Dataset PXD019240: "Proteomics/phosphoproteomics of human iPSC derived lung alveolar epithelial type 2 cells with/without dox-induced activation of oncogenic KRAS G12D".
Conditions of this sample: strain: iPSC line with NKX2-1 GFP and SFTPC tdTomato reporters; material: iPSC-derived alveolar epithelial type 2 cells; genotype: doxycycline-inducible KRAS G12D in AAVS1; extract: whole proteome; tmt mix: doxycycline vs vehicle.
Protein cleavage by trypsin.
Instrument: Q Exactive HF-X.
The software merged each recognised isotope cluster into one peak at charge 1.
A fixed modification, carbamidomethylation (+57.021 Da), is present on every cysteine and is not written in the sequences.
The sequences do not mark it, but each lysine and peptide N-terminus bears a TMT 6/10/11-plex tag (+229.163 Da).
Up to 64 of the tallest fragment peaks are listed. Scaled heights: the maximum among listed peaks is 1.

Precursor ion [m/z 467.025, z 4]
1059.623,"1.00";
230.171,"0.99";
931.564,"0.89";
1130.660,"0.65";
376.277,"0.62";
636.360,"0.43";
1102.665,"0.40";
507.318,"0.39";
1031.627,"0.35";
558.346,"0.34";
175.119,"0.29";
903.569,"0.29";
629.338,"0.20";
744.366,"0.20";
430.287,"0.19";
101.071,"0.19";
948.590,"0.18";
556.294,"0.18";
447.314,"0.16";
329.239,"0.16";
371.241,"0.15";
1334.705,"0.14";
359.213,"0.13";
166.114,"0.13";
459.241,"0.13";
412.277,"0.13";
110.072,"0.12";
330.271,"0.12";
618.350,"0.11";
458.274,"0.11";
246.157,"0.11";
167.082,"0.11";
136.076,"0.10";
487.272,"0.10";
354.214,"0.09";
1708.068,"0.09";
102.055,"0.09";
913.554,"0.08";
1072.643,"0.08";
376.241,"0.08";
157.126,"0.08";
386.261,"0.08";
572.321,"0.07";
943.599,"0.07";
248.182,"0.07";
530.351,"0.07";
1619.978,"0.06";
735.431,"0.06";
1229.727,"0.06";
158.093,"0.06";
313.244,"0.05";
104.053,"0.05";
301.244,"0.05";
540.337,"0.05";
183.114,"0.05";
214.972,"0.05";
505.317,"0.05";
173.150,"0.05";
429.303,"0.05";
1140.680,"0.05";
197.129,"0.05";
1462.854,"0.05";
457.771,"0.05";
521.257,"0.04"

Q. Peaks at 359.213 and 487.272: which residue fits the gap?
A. The separation is 128.059, consistent with glutamine (Q) at residue mass 128.059.

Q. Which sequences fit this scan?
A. EQSKQAVEMK
Reliability: very high, 99%
Not ruled out: none close

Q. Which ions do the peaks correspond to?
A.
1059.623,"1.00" b(5);
230.171,"0.99" tag ion;
931.564,"0.89" b(4);
1130.660,"0.65" b(6);
376.277,"0.62" y(1);
636.360,"0.43" y(3);
1102.665,"0.40" a(6);
507.318,"0.39" y(2);
1031.627,"0.35" a(5);
558.346,"0.34" n/a;
175.119,"0.29" n/a;
903.569,"0.29" a(4);
629.338,"0.20" n/a;
744.366,"0.20" n/a;
430.287,"0.19" n/a;
101.071,"0.19" Q immonium;
948.590,"0.18" n/a;
556.294,"0.18" b(3)-18;
447.314,"0.16" n/a;
329.239,"0.16" n/a;
371.241,"0.15" n/a;
1334.705,"0.14" n/a;
359.213,"0.13" b(1);
166.114,"0.13" n/a;
459.241,"0.13" n/a;
412.277,"0.13" n/a;
110.072,"0.12" n/a;
330.271,"0.12" n/a;
618.350,"0.11" y(3)-18;
458.274,"0.11" n/a;
246.157,"0.11" n/a;
167.082,"0.11" n/a;
136.076,"0.10" n/a;
487.272,"0.10" b(2);
354.214,"0.09" n/a;
1708.068,"0.09" n/a;
102.055,"0.09" E immonium;
913.554,"0.08" b(4)-18;
1072.643,"0.08" n/a;
376.241,"0.08" n/a;
157.126,"0.08" n/a;
386.261,"0.08" n/a;
572.321,"0.07" n/a;
943.599,"0.07" n/a;
248.182,"0.07" n/a;
530.351,"0.07" n/a;
1619.978,"0.06" n/a;
735.431,"0.06" y(4);
1229.727,"0.06" b(7);
158.093,"0.06" n/a;
313.244,"0.05" n/a;
104.053,"0.05" M immonium;
301.244,"0.05" n/a;
540.337,"0.05" n/a;
183.114,"0.05" n/a;
214.972,"0.05" n/a;
505.317,"0.05" n/a;
173.150,"0.05" n/a;
429.303,"0.05" n/a;
1140.680,"0.05" n/a;
197.129,"0.05" n/a;
1462.854,"0.05" n/a;
457.771,"0.05" b(4)-17^2;
521.257,"0.04" n/a

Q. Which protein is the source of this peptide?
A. Heterogeneous nuclear ribonucleoproteins C1/C2 (HNRNPC, P07910), residues 220 to 229.

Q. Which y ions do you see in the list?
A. y1, y2, y3 and y4.

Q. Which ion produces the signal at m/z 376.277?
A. The signal at m/z 376.277 is annotated y(1): the last residue (K), charge 1+.